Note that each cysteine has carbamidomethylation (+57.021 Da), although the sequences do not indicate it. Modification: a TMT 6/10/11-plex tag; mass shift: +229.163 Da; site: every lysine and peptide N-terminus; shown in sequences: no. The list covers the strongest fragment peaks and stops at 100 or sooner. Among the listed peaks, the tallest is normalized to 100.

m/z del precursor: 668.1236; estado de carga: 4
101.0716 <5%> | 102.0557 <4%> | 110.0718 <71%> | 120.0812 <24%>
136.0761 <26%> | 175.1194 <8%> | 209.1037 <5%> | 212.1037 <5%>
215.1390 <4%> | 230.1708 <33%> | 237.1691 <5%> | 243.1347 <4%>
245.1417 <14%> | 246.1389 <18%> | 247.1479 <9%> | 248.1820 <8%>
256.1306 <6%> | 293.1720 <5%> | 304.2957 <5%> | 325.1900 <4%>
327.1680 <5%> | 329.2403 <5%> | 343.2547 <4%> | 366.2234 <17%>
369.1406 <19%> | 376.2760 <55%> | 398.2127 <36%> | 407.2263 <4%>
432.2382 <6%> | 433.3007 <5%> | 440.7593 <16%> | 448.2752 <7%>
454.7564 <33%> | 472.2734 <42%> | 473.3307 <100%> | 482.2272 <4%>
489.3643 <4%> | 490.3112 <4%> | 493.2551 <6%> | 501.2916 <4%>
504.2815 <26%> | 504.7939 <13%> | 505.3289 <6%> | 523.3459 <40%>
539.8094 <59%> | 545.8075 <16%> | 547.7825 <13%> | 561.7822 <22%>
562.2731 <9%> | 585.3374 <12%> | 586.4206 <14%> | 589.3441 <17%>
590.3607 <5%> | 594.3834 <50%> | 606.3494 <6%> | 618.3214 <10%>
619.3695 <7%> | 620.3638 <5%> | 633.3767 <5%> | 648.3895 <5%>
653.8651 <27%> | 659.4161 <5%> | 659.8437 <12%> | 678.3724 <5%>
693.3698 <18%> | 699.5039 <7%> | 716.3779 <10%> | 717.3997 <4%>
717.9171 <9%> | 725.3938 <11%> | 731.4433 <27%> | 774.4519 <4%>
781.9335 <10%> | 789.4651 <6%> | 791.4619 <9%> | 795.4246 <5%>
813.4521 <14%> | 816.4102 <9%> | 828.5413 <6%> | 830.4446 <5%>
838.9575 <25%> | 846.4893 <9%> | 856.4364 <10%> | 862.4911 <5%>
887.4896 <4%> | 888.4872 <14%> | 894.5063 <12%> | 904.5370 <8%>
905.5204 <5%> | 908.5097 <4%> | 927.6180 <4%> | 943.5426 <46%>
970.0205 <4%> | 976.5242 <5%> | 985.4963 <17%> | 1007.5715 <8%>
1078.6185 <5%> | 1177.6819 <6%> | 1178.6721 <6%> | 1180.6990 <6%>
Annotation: {"376.2760": "y1", "523.3459": "y2", "594.3834": "y3", "731.4433": "y4", "366.2234": "y4^2", "894.5063": "y5", "717.9171": "y10^2", "774.4519": "y11^2", "448.2752": "b2", "585.3374": "b3", "293.1720": "b3^2", "813.4521": "b5", "407.2263": "b5^2", "985.4963": "b7", "493.2551": "b7^2", "561.7822": "b8^2", "618.3214": "b9^2", "725.3938": "b11^2", "781.9335": "b12^2", "838.9575": "b13^2", "888.4872": "b14^2", "970.0205": "b15^2", "716.3779": "b17^3", "545.8075": "y7-17^2", "795.4246": "b5-18", "659.8437": "b10-18^2", "830.4446": "b13-17^2", "110.0718": "H immonium", "120.0812": "F immonium", "136.0761": "Y immonium", "230.1708": "tag ion"}
Sequence: FAHIDGDHLTLLNVYHAFK
Estimated confidence: 99%
Monoisotopic mass: 2668.4531 Da
Precursor mass error: +4.5 ppm
Matched intensity: 42%
From protein: RNA helicase (Dhx15, D3ZD97)
Location: 618-636
Species: Rattus norvegicus
Measured neutral mass: 2668.465 Da
Stretches of unproven order: F1-A2, I4-D5, G6-D7, T10-L11
Likely also present: AIHEDIVAVELLPK, charge 3, m/z 669.08; its peaks: y2 473.3307, y4 699.5039, y5 828.5413, b6 908.5097, b7 1007.5715, b8 1078.6185, b9 1177.6819

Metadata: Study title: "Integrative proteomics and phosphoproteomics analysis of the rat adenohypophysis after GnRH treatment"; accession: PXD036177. In terms of species, the sample is from Rattus norvegicus. The digesting enzyme was trypsin. Run on Q Exactive HF, fragmented with HCD.